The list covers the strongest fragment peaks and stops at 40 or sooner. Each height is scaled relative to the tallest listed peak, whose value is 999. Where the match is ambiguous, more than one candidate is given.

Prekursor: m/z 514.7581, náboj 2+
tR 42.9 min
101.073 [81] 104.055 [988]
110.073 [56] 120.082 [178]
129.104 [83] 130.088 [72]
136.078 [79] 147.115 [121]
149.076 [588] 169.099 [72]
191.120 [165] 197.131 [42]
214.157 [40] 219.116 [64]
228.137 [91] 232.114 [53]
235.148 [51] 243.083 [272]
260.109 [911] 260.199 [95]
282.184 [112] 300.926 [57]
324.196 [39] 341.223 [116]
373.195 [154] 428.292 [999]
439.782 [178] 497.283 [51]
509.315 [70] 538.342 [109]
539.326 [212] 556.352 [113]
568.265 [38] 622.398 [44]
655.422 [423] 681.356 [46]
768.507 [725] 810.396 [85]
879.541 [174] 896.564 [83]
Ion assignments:
147.115	y1 +K
568.265	y4 +YEE
681.356	y5 +L
810.396	y6 +E
219.116	b2 +AF
129.104	y1-H2O
130.088	y1-NH3
191.120	a2
120.082	immonium F
136.078	immonium Y
Proposed peptide: AFELYEEK
Confidence in the match: 90%
PTMs: none
Formula: C48H69N9O16
Monoisotopic mass: 1027.4862 Da
Bond coverage: 4 of 7
Order not fixed by the main ion series: A1-F2, Y5-E7
Probably mixed in: MQIVQPALK [z=2] - b2 260.109, y2 260.199, b3 373.195, y4 428.292, y5 556.352, y6 655.422, y7 768.507, y8 896.564

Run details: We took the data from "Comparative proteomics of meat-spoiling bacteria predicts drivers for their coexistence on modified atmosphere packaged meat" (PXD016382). Sample details: material: bacterial cells; medium: meat simulation medium; time: exponential growth phase. The digest was prepared with trypsin. Fragmentation was carried out by HCD, with Q Exactive HF-X as the instrument.